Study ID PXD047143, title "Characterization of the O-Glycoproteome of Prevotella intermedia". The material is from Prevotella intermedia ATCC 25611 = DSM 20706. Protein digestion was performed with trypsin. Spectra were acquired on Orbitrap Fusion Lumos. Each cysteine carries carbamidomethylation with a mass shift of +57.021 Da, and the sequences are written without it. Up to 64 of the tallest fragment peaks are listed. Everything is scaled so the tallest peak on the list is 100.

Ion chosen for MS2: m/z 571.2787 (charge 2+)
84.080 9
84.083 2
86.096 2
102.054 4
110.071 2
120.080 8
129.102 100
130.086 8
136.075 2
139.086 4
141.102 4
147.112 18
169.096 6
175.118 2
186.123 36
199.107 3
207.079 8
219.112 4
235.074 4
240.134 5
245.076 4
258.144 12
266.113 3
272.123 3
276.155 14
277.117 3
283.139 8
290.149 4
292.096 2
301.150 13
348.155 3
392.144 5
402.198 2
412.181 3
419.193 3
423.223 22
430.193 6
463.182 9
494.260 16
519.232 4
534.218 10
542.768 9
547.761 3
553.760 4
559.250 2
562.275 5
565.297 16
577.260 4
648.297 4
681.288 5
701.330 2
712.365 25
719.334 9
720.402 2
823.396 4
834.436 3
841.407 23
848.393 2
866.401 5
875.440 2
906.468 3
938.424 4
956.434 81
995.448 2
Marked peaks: 129.102 [y1-H2O]; 956.434 [y8]; 186.123 [b2]; 712.365 [y6]; 841.407 [y7]; 423.223 [y3]; 147.112 [y1]; 565.297 [y5]; 494.260 [y4]; 276.155 [y2]; 301.150 [b3]; 258.144 [y2-H2O]; 542.768 [y9^2]; 84.080 [immonium K-NH3]; 719.334 [b7]; 463.182 [internal DEFA]; 130.086 [y1-NH3]; 283.139 [b3-H2O]; 120.080 [immonium F]; 169.096 [b2-NH3]; 430.193 [b4]; 562.275 [p-H2O^2]; 392.144 [internal DEF]; 866.401 [b8]; 648.297 [b6]; 219.112 [internal FA]; 577.260 [b5]; 245.076 [internal DE]; 102.054 [immonium E]; 290.149 [internal FAA]; 823.396 [y7-H2O]; 938.424 [y8-H2O]; 419.193 [internal EFAA]; 412.181 [b4-H2O]; 277.117 [internal EF]; 348.155 [internal EFA]; 995.448 [b9]; 559.250 [b5-H2O]; 848.393 [b8-H2O]; 402.198 [a4]; 701.330 [b7-H2O]
Best hit: GKDEFAAFEK
Probability correct: 0.99
PTMs: none
Chemical formula: C52H76N12O17
Error: -2.0 ppm
Explained intensity: 86%
Bond coverage: 9 of 9
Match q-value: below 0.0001
Stretches of unproven order: none